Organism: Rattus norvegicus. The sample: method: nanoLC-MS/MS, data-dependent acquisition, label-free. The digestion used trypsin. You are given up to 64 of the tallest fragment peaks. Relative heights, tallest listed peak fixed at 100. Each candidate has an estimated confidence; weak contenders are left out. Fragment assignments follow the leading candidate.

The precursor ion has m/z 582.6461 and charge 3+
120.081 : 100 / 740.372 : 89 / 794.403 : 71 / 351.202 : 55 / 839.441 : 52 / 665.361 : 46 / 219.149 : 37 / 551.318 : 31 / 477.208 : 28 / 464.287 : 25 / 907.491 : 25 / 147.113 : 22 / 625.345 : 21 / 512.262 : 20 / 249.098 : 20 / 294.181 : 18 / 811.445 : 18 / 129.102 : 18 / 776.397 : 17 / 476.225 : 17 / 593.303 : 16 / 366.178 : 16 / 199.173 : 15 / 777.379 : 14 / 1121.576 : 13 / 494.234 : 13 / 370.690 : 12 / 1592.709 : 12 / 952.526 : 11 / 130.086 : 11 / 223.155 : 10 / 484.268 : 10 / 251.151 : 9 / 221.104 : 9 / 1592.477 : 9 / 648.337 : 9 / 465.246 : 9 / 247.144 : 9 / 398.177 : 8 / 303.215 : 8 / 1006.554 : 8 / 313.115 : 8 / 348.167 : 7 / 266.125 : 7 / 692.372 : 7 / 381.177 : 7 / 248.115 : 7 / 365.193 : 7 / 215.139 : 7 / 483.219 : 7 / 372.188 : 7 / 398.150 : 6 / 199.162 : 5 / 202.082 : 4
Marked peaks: y(1) at 147.113, y(2) at 294.181, y(3) at 351.202, y(4) at 464.287, y(5) at 551.318, y(6) at 665.361, y(7) at 794.403, y(8) at 907.491, y(9) at 1006.554, y(10) at 1121.576, b(2) at 247.144, b(4) at 512.262, b(5) at 625.345, b(6) at 740.372, b(6)^2 at 370.690, b(7) at 839.441, b(8) at 952.526, y(1)-H2O at 129.102, y(1)-NH3 at 130.086, y(6)-NH3 at 648.337, y(7)-H2O at 776.397, y(7)-NH3 at 777.379, a(2) at 219.149, a(4) at 484.268, a(7) at 811.445, internal NS at 202.082, internal HI-CO at 223.155, internal HI at 251.151, internal QH at 266.125, internal VQH at 365.193, internal HID at 366.178, internal NSLG at 372.188, internal HIDV at 465.246, internal QHID at 494.234, F immonium at 120.081
Sequence: FVQHIDVLENSLGFK
Assignment confidence: 0.99
Modifications: none | Formula: C81H124N20O23 | Calculated mass: 1744.9148 Da | Mass error: +0.9 ppm | Matched intensity: 81% | Observed mass: 1744.916 Da | Termini: one end was not made by the enzyme | Residues the ladder does not order: F1-V2, Q3-H4